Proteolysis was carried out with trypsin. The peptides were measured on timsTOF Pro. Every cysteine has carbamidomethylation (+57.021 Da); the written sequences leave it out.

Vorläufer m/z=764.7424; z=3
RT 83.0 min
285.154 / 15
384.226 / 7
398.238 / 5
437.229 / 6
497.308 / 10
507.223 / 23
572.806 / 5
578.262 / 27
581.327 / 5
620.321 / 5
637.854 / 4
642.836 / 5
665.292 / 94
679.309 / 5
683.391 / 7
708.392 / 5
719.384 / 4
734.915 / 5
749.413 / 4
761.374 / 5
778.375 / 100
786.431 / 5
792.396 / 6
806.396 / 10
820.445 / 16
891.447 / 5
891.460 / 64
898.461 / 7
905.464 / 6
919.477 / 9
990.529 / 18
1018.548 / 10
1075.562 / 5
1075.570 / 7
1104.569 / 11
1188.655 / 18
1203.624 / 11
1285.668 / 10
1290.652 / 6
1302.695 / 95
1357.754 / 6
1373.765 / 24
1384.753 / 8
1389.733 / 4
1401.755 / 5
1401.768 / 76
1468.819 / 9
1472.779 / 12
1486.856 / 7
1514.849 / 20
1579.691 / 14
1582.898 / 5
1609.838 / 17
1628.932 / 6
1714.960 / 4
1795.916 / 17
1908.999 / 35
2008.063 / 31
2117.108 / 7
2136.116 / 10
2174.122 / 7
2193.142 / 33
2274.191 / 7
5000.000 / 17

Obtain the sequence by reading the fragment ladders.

Precursor m/z 764.7424, charge 3+, neutral mass 2291.205 Da.

y series, C-terminal end first, starting from the mass of water plus a proton (19.018):
y ion 507.223: +488.205 = a gap of unknown composition
y ion 578.262: +71.039 = A
y ion 665.292: +87.030 = S
y ion 778.375: +113.083 = L/I
y ion 891.460: +113.085 = L/I
y ion 990.529: +99.069 = V
y ion 1104.569: +114.040 = N
y ion 1472.779: +368.210 = a gap of unknown composition
y ion 1609.838: +137.059 = H
y ion 1795.916: +186.078 = W
y ion 1908.999: +113.083 = L/I
y ion 2008.063: +99.064 = V
y ion 2136.116: +128.053 = Q
y ion 2193.142: +57.026 = G
Last y ion to whole peptide (MH+): 99.07 = V

From a start of one proton (1.007), the b ions read from the N-terminal end:
b ion 285.154: +284.147 = a gap that fits F + H, or Q + R (order open)
b ion 384.226: +99.072 = V
b ion 497.308: +113.082 = L/I
b ion 683.391: +186.083 = W
b ion 820.445: +137.054 = H
b ion 1075.570: +255.125 = a gap of unknown composition
b ion 1188.655: +113.085 = L/I
b ion 1302.695: +114.040 = N
b ion 1401.768: +99.073 = V
b ion 1514.849: +113.081 = L/I
b ion 1714.960: +200.111 = a gap that fits L/I + S, or T + V (order open)

Result: VGQVLWH{255.125}LNVLLSA{488.205}, incomplete where a mass is shown. L is written for L/I.

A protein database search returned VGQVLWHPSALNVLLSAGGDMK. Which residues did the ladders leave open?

The gap of 255.125 is PSA, calculated 255.122.
The gap of 488.205 is GGDMK, calculated 488.205.
Peptide mass: 2291.210 Da (calculated).

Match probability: 0.99
Fragment matches: 285.15 b3, 384.23 b4, 398.24 internal GQVL, 437.23 y9-H2O 2+, 497.31 b5, 507.22 y5, 578.26 y6, 665.29 y7, 683.39 b6, 749.41 b14-NH3 2+, 778.38 y8, 820.45 b7, 891.46 y9, 898.46 y17 2+, 990.53 y10, 1075.57 b10, 1104.57 y11, 1188.66 b11, 1285.67 b12-NH3, 1302.70 b12, 1373.77 a13, 1401.77 b13, 1472.78 y15, 1486.86 a14, 1514.85 b14, 1609.84 y16, 1714.96 b16, 1795.92 y17, 1909.00 y18, 2008.06 y19, 2136.12 y20, 2193.14 y21